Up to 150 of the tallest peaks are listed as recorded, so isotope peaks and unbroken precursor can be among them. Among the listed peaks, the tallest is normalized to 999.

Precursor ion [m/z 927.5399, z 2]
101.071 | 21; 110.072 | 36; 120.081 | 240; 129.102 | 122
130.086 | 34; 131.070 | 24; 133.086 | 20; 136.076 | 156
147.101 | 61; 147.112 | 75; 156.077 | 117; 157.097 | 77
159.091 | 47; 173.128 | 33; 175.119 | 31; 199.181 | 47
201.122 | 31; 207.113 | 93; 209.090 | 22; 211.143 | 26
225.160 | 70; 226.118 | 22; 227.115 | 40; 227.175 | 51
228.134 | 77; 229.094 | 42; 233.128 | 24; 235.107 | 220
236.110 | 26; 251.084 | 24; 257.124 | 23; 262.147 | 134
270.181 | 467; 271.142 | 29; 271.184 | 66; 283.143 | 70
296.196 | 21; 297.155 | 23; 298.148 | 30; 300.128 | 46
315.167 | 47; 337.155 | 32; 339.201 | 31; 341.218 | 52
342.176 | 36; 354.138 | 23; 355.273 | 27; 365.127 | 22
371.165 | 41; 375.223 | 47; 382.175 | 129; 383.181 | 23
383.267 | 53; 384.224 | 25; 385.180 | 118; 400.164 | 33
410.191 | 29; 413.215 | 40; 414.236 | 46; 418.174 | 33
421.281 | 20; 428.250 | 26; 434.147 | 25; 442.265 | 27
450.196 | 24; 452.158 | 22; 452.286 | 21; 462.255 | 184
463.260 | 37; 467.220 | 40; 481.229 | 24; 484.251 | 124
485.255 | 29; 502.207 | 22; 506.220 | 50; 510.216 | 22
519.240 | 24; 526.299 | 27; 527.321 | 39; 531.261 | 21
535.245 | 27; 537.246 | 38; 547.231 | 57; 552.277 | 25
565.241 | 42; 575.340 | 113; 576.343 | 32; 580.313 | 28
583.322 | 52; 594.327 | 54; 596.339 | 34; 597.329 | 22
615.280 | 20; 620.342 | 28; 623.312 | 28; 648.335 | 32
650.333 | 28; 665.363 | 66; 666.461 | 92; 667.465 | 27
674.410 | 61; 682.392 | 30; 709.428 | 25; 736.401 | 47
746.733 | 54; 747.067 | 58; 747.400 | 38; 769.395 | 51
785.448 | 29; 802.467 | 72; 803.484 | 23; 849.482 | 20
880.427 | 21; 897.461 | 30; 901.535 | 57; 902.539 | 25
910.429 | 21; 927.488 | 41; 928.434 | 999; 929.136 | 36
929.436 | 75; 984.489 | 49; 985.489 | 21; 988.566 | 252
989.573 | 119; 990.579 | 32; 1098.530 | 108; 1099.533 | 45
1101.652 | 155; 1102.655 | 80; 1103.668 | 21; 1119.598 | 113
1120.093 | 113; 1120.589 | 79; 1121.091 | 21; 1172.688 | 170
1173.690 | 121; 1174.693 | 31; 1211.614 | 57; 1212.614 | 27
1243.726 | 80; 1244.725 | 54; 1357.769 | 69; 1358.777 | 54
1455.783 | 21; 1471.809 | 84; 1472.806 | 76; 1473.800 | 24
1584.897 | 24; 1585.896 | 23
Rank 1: GVILNNAAISVQVLSIDK
Match confidence: very high, 99%
Close rivals: none close
Mods: none; Calculated monoisotopic mass: 1853.0622 Da; Mass error: +1.6 ppm; Matched intensity: 39%; Cleavages seen: 15 of 17; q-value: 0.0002; Order taken from the database: G1-V2, I16-D17
Peak identities:
  270.181 b3
  988.566 y9
  462.255 y4
  1172.688 y11
  1101.652 y10
  129.102 a2
  1173.690 y11 iso1
  989.573 y9 iso1
  575.340 y5
  1471.809 y14
  1102.655 y10 iso1
  1243.726 y12
  157.097 b2
  1472.806 y14 iso1
  147.112 y1
  802.467 y7
  1357.769 y13
  271.184 b3 iso1
  665.363 b7-NH3
  674.410 y6
  901.535 y8
  1358.777 y13 iso1
  594.327 b6-NH3
  1244.725 y12 iso1
  383.267 b4
  341.218 int ILN
  375.223 y3
  315.167 int SVQ
  300.128 int NNA
  414.236 int SVQV
  371.165 int NNAA
  413.215 int LNNA
  463.260 y4 iso1
  342.176 int LNN
  130.086 y1-NH3
  990.579 y9 iso2
  576.343 y5 iso1
  1174.693 y11 iso2
  682.392 b7
  785.448 y7-NH3
  355.273 a4
  428.250 int ISVQ
  902.539 y8 iso1
  1473.800 y14 iso2
  1584.897 y15
  297.155 int SVQ-H2O
  257.124 int NAA
  1585.896 y15 iso1
  1103.668 y10 iso2
  101.071 imm Q

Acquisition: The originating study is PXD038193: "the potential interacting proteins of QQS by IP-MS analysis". Organism: Arabidopsis thaliana. Conditions of this sample: material: anthers; time: flower stage 12-15; genotype: wild type; extract: anti-FLAG immunoprecipitation. The proteins were cleaved with trypsin. Instrument: LTQ (fragmentation by HCD).